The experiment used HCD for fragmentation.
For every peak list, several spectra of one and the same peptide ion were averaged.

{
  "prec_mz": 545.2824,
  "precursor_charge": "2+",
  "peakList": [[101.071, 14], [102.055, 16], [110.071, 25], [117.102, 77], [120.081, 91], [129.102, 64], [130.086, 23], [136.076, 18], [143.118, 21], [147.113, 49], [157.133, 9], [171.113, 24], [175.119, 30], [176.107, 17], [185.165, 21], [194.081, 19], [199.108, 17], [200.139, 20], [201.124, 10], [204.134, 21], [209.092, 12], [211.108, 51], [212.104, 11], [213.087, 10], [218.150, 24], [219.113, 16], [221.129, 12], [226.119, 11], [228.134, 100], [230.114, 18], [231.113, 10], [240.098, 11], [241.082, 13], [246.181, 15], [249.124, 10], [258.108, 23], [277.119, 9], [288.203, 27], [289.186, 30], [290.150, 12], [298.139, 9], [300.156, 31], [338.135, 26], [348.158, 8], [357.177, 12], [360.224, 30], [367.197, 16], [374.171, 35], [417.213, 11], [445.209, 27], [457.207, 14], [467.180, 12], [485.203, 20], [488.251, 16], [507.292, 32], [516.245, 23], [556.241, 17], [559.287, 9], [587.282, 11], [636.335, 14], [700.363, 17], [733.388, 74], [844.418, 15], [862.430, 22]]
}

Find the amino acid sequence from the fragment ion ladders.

Precursor: m/z 545.2824; charge: 2+; neutral mass: 1088.550 Da.

y-ion series, C-terminus onward, starting at 19.018 (water plus a proton):
y1 147.113: +128.095 = K
y2 218.150: +71.037 = A
y3 289.186: +71.036 = A
y4 360.224: +71.038 = A
y5 507.292: +147.068 = F
y6 636.335: +129.043 = E
y7 733.388: +97.053 = P
y8 862.430: +129.042 = perhaps E
Delta (MH+ - last y): 227.13 = tentatively A + R, or L/I + N, or Q + V, order unknown

b series, read from the N-terminus, starting from a proton (1.007):
b2 228.134: +227.127 = tentatively A + R, or L/I + N, or Q + V, order unknown
b3 357.177: +129.043 = perhaps E

So far the sequence reads [227.127][129.043]PEFAAAK, with masses in place of the unread parts.

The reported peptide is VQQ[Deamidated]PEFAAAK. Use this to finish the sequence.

Gap 227.127 -> VQ (227.127)
Gap 129.043 -> Q[Deamidated] (129.043)
Its calculated mass is 1088.550 Da, and the precursor gives 1088.550.

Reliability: 99%
Annotated peaks:
* 101.071 = imm. Q
* 102.055 = imm. E
* 120.081 = imm. F
* 129.102 = y1-H2O
* 130.086 = y1-NH3
* 147.113 = y1
* 200.139 = a2
* 201.124 = y2-NH3
* 211.108 = b2-NH3
* 218.150 = y2
* 219.113 = FA internal
* 228.134 = b2
* 230.114 = QQ[Deamidated]-CO internal
* 249.124 = EF-CO internal
* 258.108 = QQ[Deamidated] internal
* 277.119 = EF internal
* 289.186 = y3
* 290.150 = FAA internal
* 348.158 = EFA internal
* 357.177 = b3
* 360.224 = y4
* 367.197 = y7++
* 374.171 = PEF internal
* 445.209 = PEFA internal
* 507.292 = y5
* 516.245 = PEFAA internal
* 587.282 = PEFAAA internal
* 636.335 = y6
* 733.388 = y7
* 844.418 = y8-H2O
* 862.430 = y8